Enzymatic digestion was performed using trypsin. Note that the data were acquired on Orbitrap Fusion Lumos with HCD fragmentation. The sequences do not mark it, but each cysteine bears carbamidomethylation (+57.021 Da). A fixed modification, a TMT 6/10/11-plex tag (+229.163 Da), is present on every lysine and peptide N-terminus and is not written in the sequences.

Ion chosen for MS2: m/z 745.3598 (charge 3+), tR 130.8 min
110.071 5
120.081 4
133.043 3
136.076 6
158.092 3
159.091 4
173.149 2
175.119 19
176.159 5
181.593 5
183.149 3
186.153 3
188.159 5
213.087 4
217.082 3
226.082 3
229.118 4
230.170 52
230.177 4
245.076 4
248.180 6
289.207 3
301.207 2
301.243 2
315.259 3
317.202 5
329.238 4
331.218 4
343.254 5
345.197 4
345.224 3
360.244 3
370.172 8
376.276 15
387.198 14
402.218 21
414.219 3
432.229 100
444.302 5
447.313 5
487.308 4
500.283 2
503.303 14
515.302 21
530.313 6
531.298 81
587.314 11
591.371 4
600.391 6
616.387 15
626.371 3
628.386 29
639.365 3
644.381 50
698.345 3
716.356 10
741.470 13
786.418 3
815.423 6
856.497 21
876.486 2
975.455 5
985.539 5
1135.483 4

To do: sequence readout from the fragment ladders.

The neutral mass is 2233.058 Da for the 3+ precursor at m/z 745.3598.

y ladder, read from the C-terminal end, beginning with water plus a proton (19.018):
y1 175.119: +156.101 = R
y3 387.198: +212.079 = maybe D + P; order not shown
y4 500.283: +113.085 = L/I
y5 587.314: +87.031 = S
y6 716.356: +129.042 = E
y7 815.423: +99.067 = V
y8 975.455: +160.032 = C(+57.02)
y9 1135.483: +160.028 = C(+57.02)
End of the y ladder to MH+: 1098.58 = residues not identified by this step

Take a proton (1.007) as the start and read the b series from the N-terminus:
b2 402.218: +401.211 = maybe D + G, after taking off the terminal +229.16; order not shown
b3 515.302: +113.084 = L/I
b4 628.386: +113.084 = L/I
b5 741.470: +113.084 = L/I
b6 856.497: +115.027 = D
b7 985.539: +129.042 = E

From b 985.539, y 1135.483 and the neutral mass: 114.05 = N

From these steps alone: (401.211 Da)LLLDENCCVESL(212.079 Da)R. I and L are not distinguished.

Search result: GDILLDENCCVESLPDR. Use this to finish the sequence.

- (tmt)-GD: calculated 401.211, observed 401.211
- PD: calculated 212.080, observed 212.079
The whole peptide comes to 2233.056 Da, against 2233.058 measured.

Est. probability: 99%
Identified fragments:
  175.119 y1
  387.198 y3
  500.283 y4
  587.314 y5
  716.356 y6
  815.423 y7
  975.455 y8
  1135.483 y9
  402.218 b2
  515.302 b3
  628.386 b4
  741.470 b5
  856.497 b6
  985.539 b7
  158.092 y1-NH3
  370.172 y3-NH3
  698.345 y6-H2O
  487.308 a3
  600.391 a4
  133.043 Imm-C(cam)
  230.170 tag ion